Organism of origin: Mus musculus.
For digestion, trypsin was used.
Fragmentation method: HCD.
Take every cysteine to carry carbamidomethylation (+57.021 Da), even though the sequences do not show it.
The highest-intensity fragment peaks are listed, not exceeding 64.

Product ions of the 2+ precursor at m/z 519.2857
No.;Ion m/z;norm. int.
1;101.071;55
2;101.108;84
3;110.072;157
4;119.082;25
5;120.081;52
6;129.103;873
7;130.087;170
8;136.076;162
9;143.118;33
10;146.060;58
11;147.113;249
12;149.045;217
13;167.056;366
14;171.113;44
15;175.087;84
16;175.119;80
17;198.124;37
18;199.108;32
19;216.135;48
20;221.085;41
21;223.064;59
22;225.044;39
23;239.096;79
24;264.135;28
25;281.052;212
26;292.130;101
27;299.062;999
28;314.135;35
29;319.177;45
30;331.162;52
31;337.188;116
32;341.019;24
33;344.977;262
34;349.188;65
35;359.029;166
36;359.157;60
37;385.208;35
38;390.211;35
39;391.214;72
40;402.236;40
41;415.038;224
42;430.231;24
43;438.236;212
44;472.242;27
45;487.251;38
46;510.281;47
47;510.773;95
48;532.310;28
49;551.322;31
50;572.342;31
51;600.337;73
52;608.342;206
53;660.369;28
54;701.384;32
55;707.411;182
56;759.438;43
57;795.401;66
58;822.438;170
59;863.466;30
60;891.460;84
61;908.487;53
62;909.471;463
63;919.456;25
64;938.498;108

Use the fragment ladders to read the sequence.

In neutral form, the 2+ precursor at m/z 519.2857 has a mass of 1036.557 Da.

Starting from water plus a proton (19.018), the y series reads from the C-terminus:
y1 147.113: +128.095 = K
y2 337.188: +190.075 = W(+3.99)
y3 438.236: +101.048 = T
y4 551.322: +113.086 = L/I
y5 608.342: +57.020 = G
y6 707.411: +99.069 = V
y7 822.438: +115.027 = D
y8 909.471: +87.033 = S
Remainder from the last y ion to MH+: 128.09 = K

The b ions, taken from the N-terminus, build up from a proton (1.007):
b2 216.135: +215.128 = a gap that may be K + S (this step gives no order)
b3 331.162: +115.027 = D
b4 430.231: +99.069 = V
b5 487.251: +57.020 = G
b6 600.337: +113.086 = L/I
b7 701.384: +101.047 = T
b8 891.460: +190.076 = W(+3.99)
From the last b ion to the whole peptide (MH+ - H2O): 128.09 = K

Match = KSDVGITW(kyn)K, mass (calc.) = 1036.555 Da. Note that the steps do not separate L from I.

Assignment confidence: probable
Matched peaks: 101.108 a(1); 129.103 y(1)-H2O; 130.087 y(1)-NH3; 147.113 y(1); 198.124 b(2)-H2O; 199.108 b(2)-NH3; 216.135 b(2); 314.135 b(3)-NH3; 319.177 y(2)-H2O; 331.162 b(3); 337.188 y(2); 359.157 internal SDVG; 385.208 internal DVGI; 402.236 a(4); 430.231 b(4); 438.236 y(3); 487.251 b(5); 510.281 p-H2O^2+; 510.773 p-NH3^2+; 551.322 y(4); 572.342 a(6); 600.337 b(6); 608.342 y(5); 701.384 b(7); 707.411 y(6); 822.438 y(7); 863.466 a(8); 891.460 b(8); 909.471 y(8)